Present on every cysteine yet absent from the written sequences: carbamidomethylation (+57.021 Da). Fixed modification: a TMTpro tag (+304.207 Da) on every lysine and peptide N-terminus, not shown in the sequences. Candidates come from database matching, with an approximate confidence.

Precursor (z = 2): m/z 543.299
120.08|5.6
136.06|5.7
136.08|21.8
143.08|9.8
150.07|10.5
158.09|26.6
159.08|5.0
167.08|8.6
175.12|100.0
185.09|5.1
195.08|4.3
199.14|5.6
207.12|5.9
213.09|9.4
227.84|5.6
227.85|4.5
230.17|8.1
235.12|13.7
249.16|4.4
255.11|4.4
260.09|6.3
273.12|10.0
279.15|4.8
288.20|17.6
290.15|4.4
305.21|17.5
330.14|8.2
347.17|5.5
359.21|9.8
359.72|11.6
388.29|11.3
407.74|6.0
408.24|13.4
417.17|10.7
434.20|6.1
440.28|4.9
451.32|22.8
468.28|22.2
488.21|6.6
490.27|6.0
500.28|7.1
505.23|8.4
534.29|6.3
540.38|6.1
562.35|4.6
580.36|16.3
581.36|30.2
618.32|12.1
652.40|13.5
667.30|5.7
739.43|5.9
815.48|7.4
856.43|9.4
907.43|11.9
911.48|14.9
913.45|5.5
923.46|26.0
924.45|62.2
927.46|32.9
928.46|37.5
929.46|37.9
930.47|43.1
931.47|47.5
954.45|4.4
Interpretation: YLASGDR
Assignment confidence: confident
Formula: C41[13C]7H77N11[15N]2O15
Calculated mass: 1084.5838 Da
Share of listed intensity explained: 37%
Cleavages seen: 6 of 6
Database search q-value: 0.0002
From protein: U3 small nucleolar RNA-interacting protein 2 (RRP9, O43818)
Location: 213-219
Measured neutral mass: 1084.583 Da
Order taken from the database: none
Peak annotations:
120.08|5.6 [n/a]
136.06|5.7 [n/a]
136.08|21.8 [imm Y]
143.08|9.8 [n/a]
150.07|10.5 [n/a]
158.09|26.6 [y1-17]
159.08|5.0 [n/a]
167.08|8.6 [n/a]
175.12|100.0 [y1]
185.09|5.1 [n/a]
195.08|4.3 [n/a]
199.14|5.6 [n/a]
207.12|5.9 [n/a]
213.09|9.4 [n/a]
227.84|5.6 [n/a]
227.85|4.5 [n/a]
230.17|8.1 [n/a]
235.12|13.7 [n/a]
249.16|4.4 [n/a]
255.11|4.4 [n/a]
260.09|6.3 [int. SGD]
273.12|10.0 [y2-17]
279.15|4.8 [n/a]
288.20|17.6 [n/a]
290.15|4.4 [y2]
305.21|17.5 [intact tag]
330.14|8.2 [y3-17]
347.17|5.5 [y3]
359.21|9.8 [n/a]
359.72|11.6 [n/a]
388.29|11.3 [n/a]
407.74|6.0 [n/a]
408.24|13.4 [n/a]
417.17|10.7 [y4-17]
434.20|6.1 [y4]
440.28|4.9 [a1]
451.32|22.8 [n/a]
468.28|22.2 [b1]
488.21|6.6 [y5-17]
490.27|6.0 [n/a]
500.28|7.1 [n/a]
505.23|8.4 [y5]
534.29|6.3 [prec-18^2+]
540.38|6.1 [n/a]
562.35|4.6 [n/a]
580.36|16.3 [n/a]
581.36|30.2 [b2]
618.32|12.1 [y6]
652.40|13.5 [b3]
667.30|5.7 [n/a]
739.43|5.9 [b4]
815.48|7.4 [n/a]
856.43|9.4 [n/a]
907.43|11.9 [n/a]
911.48|14.9 [b6]
913.45|5.5 [n/a]
923.46|26.0 [n/a]
924.45|62.2 [n/a]
927.46|32.9 [n/a]
928.46|37.5 [n/a]
929.46|37.9 [n/a]
930.47|43.1 [n/a]
931.47|47.5 [n/a]
954.45|4.4 [n/a]

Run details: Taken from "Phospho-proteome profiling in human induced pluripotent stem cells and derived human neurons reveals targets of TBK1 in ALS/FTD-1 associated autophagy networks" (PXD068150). The sample was sourced from Homo sapiens. Protease used: trypsin. Which fragmentation method? HCD.